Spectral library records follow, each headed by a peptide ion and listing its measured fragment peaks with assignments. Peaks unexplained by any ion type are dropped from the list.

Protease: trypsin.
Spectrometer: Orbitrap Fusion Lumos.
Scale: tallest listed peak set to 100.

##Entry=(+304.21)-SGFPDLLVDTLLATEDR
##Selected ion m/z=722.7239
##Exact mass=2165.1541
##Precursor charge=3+
| m/e | Height | ion |
| :-: | :-: | :-: |
| 175.119 | 19.5 | y1 |
| 213.086 | 20.7 | int. PD |
| 290.146 | 15.5 | y2 |
| 449.269 | 6.9 | b2 |
| 520.235 | 14.1 | y4 |
| 568.339 | 9.9 | a3 |
| 591.270 | 36.8 | y5 |
| 596.334 | 64.4 | b3 |
| 704.354 | 46.9 | y6 |
| 808.414 | 100.0 | b5 |
| 817.439 | 12.7 | y7 |
| 918.489 | 15.0 | y8 |
| 921.497 | 58.0 | b6 |
| 1015.509 | 7.0 | y9-H2O |
| 1033.511 | 32.9 | y9 |
| 1034.574 | 17.8 | b7 |
| 1132.583 | 22.1 | y10 |
| 1245.659 | 6.2 | y11 |
Probability: 99%

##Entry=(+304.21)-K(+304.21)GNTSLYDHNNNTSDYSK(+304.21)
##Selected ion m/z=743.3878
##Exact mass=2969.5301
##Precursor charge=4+
| m/e | Height | ion |
| :-: | :-: | :-: |
| 110.071 | 32.3 | H immonium |
| 229.092 | 9.7 | int. NN |
| 305.213 | 11.3 | intact tag |
| 369.261 | 10.3 | b1²⁺ |
| 451.320 | 50.2 | y1 |
| 454.793 | 8.7 | b3²⁺ |
| 538.351 | 100.0 | y2 |
| 542.303 | 34.9 | b9³⁺ |
| 548.834 | 30.9 | b5²⁺ |
| 580.317 | 49.7 | b10³⁺ |
| 605.375 | 43.7 | b6²⁺ |
| 618.332 | 44.9 | b11³⁺ |
| 656.345 | 28.7 | b12³⁺ |
| 686.906 | 29.7 | b7²⁺ |
| 701.415 | 67.5 | y3 |
| 757.381 | 26.8 | b15³⁺ |
| 812.948 | 19.4 | b9²⁺ |
| 816.441 | 41.0 | y4 |
| 869.971 | 11.7 | b10²⁺ |
| 903.472 | 66.6 | y5 |
| 1004.521 | 28.1 | y6 |
| 1118.560 | 14.5 | y7 |
| 1232.604 | 14.0 | y8 |
Probability: 99%

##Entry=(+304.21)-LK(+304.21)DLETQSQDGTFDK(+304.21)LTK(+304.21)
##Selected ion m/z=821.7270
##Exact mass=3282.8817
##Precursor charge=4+
| m/e | Height | ion |
| :-: | :-: | :-: |
| 305.214 | 21.7 | intact tag |
| 418.298 | 20.2 | b1 |
| 451.319 | 73.0 | y1 |
| 483.316 | 71.9 | b3²⁺ |
| 539.859 | 15.4 | b4²⁺ |
| 549.380 | 59.2 | y4²⁺ |
| 552.366 | 40.4 | y2 |
| 604.380 | 37.8 | b5²⁺ |
| 654.903 | 24.7 | b6²⁺ |
| 665.450 | 12.9 | y3 |
| 718.931 | 35.4 | b7²⁺ |
| 759.461 | 100.0 | y8²⁺ |
| 762.450 | 18.7 | b8²⁺ |
| 816.974 | 40.5 | y9²⁺ |
| 817.474 | 86.5 | prec-NH3⁴⁺ |
| 883.990 | 48.7 | b10²⁺ |
| 924.518 | 20.7 | y11²⁺ |
| 965.625 | 10.4 | b3 |
| 1207.757 | 10.0 | b5 |
Probability: 99%

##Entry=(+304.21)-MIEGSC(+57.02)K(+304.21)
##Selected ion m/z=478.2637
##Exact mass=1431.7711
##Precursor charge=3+
| m/e | Height | ion |
| :-: | :-: | :-: |
| 297.664 | 6.0 | y2-NH3²⁺ |
| 305.214 | 21.9 | intact tag |
| 306.178 | 24.5 | y2²⁺ |
| 349.694 | 2.4 | y3²⁺ |
| 369.199 | 6.4 | y4-H2O²⁺ |
| 408.259 | 16.6 | a1 |
| 436.254 | 100.0 | b1 |
| 451.319 | 91.4 | y1 |
| 521.343 | 10.2 | a2 |
| 549.337 | 72.1 | b2 |
| 594.322 | 3.3 | y2-NH3 |
| 611.349 | 37.1 | y2 |
| 650.385 | 5.4 | a3 |
| 678.379 | 28.8 | b3 |
| 698.381 | 6.6 | y3 |
| 717.390 | 2.9 | b4-H2O |
| 735.401 | 26.9 | b4 |
| 737.392 | 4.7 | y4-H2O |
| 755.403 | 10.3 | y4 |
| 804.422 | 9.8 | b5-H2O |
| 822.432 | 6.3 | b5 |
| 866.433 | 2.5 | y5-H2O |
Probability: 99%

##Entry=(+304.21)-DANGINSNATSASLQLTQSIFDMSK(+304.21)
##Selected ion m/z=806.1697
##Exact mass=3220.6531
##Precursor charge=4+
| m/e | Height | ion |
| :-: | :-: | :-: |
| 120.080 | 8.0 | F immonium |
| 202.082 | 9.3 | int. NS |
| 242.149 | 7.7 | int. LQ |
| 263.102 | 7.2 | int. FD |
| 329.180 | 8.4 | int. SLQ |
| 420.241 | 10.3 | b1 |
| 451.319 | 59.5 | y1 |
| 491.278 | 10.2 | b2 |
| 538.351 | 100.0 | y2 |
| 605.322 | 18.4 | b3 |
| 662.341 | 81.0 | b4 |
| 669.391 | 46.1 | y3 |
| 747.431 | 14.6 | a5 |
| 775.425 | 78.1 | b5 |
| 784.418 | 54.7 | y4 |
| 889.468 | 31.8 | b6 |
| 931.485 | 71.6 | y5 |
| 976.500 | 12.2 | b7 |
| 1044.569 | 10.8 | y6 |
| 1090.540 | 10.6 | b8 |
| 1131.602 | 14.1 | y7 |
| 1161.580 | 12.0 | b9 |
| 1360.704 | 9.1 | y9 |
Probability: 99%

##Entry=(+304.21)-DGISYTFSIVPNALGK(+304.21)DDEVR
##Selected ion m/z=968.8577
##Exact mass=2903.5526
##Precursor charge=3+
| m/e | Height | ion |
| :-: | :-: | :-: |
| 120.080 | 12.1 | F immonium |
| 136.075 | 9.0 | Y immonium |
| 274.187 | 10.5 | y2 |
| 305.213 | 7.6 | intact tag |
| 403.229 | 17.3 | y3 |
| 420.241 | 59.4 | b1 |
| 518.256 | 21.7 | y4 |
| 590.347 | 16.5 | b3 |
| 677.377 | 19.0 | b4 |
| 759.414 | 58.7 | y11²⁺ |
| 808.950 | 16.6 | y12²⁺ |
| 840.440 | 30.5 | b5 |
| 923.478 | 16.6 | b6-H2O |
| 941.487 | 23.7 | b6 |
| 1088.557 | 7.9 | b7 |
| 1122.603 | 10.2 | y7 |
| 1157.576 | 25.6 | b8-H2O |
| 1175.586 | 19.9 | b8 |
| 1270.664 | 8.3 | b9-H2O |
| 1288.672 | 14.1 | b9 |
| 1387.735 | 14.3 | b10 |
| 1500.799 | 9.6 | y11-NH3 |
| 1517.822 | 100.0 | y11 |
| 1616.888 | 15.6 | y12 |
Probability: 99%